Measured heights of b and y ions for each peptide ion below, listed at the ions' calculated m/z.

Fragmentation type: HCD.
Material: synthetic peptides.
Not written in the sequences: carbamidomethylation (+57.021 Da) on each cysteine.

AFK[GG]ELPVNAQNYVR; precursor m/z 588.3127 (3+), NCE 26
mass=175.119, height=140 y1 | mass=219.113, height=100 b2 | mass=274.187, height=90 y2 | mass=340.180, height=60 y5++ | mass=352.192, height=60 b5++ | mass=375.698, height=80 y6++ | mass=400.719, height=450 b6++ | mass=432.720, height=120 y7++ |
mass=437.251, height=190 y3 | mass=450.253, height=60 b7++ | mass=461.251, height=150 b3 | mass=507.274, height=120 b8++ | mass=530.780, height=589 y9++ | mass=542.793, height=140 b9++ | mass=551.294, height=659 y4 | mass=587.322, height=90 y10++ |
mass=590.293, height=120 b4 | mass=606.822, height=10 b10++ | mass=663.844, height=10 b11++ | mass=679.352, height=669 y5 | mass=703.377, height=859 b5 | mass=745.375, height=10 b12++ | mass=750.389, height=559 y6 | mass=772.913, height=220 y12++ |
mass=800.430, height=130 b6 | mass=846.447, height=20 y13++ | mass=864.432, height=999 y7 | mass=899.499, height=280 b7 | mass=963.501, height=110 y8 | mass=1013.541, height=60 b8 | mass=1060.553, height=100 y9 | mass=1084.579, height=40 b9 |
mass=1173.637, height=20 y10

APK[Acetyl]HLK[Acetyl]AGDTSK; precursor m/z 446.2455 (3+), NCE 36
mass=147.113, height=599 y1 | mass=234.145, height=539 y2 | mass=335.193, height=619 y3 | mass=339.203, height=150 b3 | mass=380.229, height=310 b6++ | mass=431.237, height=40 y8++ | mass=450.219, height=150 y4 | mass=476.262, height=240 b4 |
mass=499.767, height=220 y9++ | mass=507.241, height=460 y5 | mass=578.278, height=999 y6 | mass=584.820, height=180 y10++ | mass=589.346, height=170 b5 | mass=633.346, height=210 y11++ | mass=748.384, height=480 y7 | mass=759.451, height=230 b6 |
mass=861.468, height=330 y8 | mass=998.527, height=220 y9

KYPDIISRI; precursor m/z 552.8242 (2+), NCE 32
mass=132.102, height=10 y1 | mass=292.166, height=120 b2 | mass=375.235, height=40 y3 | mass=407.245, height=200 y7++ | mass=488.319, height=90 y4 | mass=488.777, height=40 y8++ | mass=601.403, height=190 y5 | mass=716.430, height=130 y6 |
mass=813.483, height=999 y7 | mass=976.546, height=160 y8

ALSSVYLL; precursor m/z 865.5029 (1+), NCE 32
mass=185.128, height=999 b2 | mass=245.186, height=315 y2 | mass=272.160, height=614 b3 | mass=359.193, height=333 b4 | mass=408.249, height=140 y3 | mass=458.261, height=841 b5 | mass=621.324, height=666 b6 | mass=734.408, height=719 b7

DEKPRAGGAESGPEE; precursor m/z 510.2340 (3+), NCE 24
mass=148.060, height=719 y1 | mass=245.077, height=40 b2 | mass=277.103, height=40 y2 | mass=374.156, height=100 y3 | mass=431.177, height=20 y4 | mass=506.246, height=70 b10++ | mass=549.762, height=80 b11++ | mass=578.273, height=999 b12++ |
mass=578.765, height=519 y12++ | mass=626.799, height=90 b13++ | mass=691.321, height=959 b14++ | mass=1155.539, height=20 b12